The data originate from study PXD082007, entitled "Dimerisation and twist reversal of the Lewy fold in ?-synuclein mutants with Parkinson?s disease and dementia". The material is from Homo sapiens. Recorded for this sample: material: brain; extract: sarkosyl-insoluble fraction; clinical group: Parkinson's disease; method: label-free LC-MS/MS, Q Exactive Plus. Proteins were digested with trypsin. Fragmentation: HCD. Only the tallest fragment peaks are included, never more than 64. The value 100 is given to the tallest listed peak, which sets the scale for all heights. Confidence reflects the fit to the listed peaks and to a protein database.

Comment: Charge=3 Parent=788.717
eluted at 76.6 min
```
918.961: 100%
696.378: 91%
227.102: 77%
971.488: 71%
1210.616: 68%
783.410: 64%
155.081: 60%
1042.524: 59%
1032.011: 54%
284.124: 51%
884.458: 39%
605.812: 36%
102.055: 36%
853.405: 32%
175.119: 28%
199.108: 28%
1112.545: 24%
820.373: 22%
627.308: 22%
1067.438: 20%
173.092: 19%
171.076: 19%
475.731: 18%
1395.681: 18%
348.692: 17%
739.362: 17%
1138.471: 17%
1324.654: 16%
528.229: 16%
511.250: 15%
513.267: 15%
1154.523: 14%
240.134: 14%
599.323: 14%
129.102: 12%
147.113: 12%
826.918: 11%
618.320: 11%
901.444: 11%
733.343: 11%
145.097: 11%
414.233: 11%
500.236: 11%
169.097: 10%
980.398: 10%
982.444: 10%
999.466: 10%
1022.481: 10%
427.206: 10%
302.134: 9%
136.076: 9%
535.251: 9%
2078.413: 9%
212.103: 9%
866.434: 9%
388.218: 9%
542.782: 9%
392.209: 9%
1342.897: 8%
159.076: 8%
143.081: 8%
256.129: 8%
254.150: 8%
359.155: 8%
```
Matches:
1. ATEPEPSGSIANPAASTSPSLSHR [firm, 99%]
PTMs: none
Chemical formula: C98H158N30O38
Share of listed intensity explained: 72%
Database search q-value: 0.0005
Protein: Microtubule-associated protein 1B (MAP1B, P46821)
Protein positions: 8-31
Termini: one end was not made by the enzyme
Order not shown by the fragments: A1-T2, P4-E5, P6-S7, G8-A11, P13-A14, S20-H23
Annotated peaks:
918.961 → y19^2+
696.378 → y6
227.102 → EP internal
971.488 → y9
1210.616 → y12
783.410 → y7
155.081 → b2-18
1042.524 → y10
1032.011 → y21^2+
284.124 → b3-18
884.458 → y8
605.812 → y12^2+
102.055 → imm E
175.119 → y1
199.108 → EP-28 internal
173.092 → b2
348.692 → y6^2+
1324.654 → y13
528.229 → b5
513.267 → PSGSIA internal
1154.523 → b12
240.134 → PAA internal
599.323 → y5
826.918 → y17^2+
145.097 → a2
500.236 → a5
169.097 → PA internal
1022.481 → b11-18
302.134 → b3
212.103 → NP internal
392.209 → y7^2+
159.076 → AS internal
143.081 → AA internal